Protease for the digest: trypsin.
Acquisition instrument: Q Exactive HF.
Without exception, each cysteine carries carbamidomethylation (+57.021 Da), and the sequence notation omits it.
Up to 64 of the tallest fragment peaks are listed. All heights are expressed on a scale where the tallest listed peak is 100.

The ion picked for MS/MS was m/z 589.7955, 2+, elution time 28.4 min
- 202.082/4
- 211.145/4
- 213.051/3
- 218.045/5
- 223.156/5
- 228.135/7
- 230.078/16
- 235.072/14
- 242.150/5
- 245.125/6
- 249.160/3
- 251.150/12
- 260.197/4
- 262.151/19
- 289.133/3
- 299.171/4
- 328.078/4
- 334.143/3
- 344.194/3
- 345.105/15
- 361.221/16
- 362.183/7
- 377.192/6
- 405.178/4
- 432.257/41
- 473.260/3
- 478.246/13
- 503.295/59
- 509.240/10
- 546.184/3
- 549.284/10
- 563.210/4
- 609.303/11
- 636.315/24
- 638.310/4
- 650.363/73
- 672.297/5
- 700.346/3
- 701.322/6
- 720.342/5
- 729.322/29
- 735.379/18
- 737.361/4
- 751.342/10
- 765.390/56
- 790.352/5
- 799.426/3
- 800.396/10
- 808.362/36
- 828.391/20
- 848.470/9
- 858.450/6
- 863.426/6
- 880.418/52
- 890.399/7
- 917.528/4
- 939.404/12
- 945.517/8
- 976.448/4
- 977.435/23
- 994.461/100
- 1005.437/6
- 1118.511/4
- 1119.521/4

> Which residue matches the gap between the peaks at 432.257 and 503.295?
They sit 71.038 apart, and that matches alanine (A) (residue mass 71.037).

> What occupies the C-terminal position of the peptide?
Residue: arginine (R).

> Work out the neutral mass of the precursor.
1177.576 Da, calculated as (m/z − 1.00728) × 2.

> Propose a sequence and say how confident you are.
* ALNDDFAAVSR (99%)

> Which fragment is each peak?
262.151 y2, 361.221 y3, 432.257 y4, 503.295 y5, 650.363 y6, 765.390 y7, 880.418 y8, 994.461 y9, 299.171 b3, 245.125 y2-NH3, 344.194 y3-NH3, 976.448 y9-H2O, 977.435 y9-NH3, 729.322 b7-H2O, 202.082 int(ND-CO), 228.135 int(LN), 230.078 int(ND), 242.150 int(AAV), 334.143 int(DFA), 345.105 int(NDD), 405.178 int(DFAA)

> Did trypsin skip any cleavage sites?
None.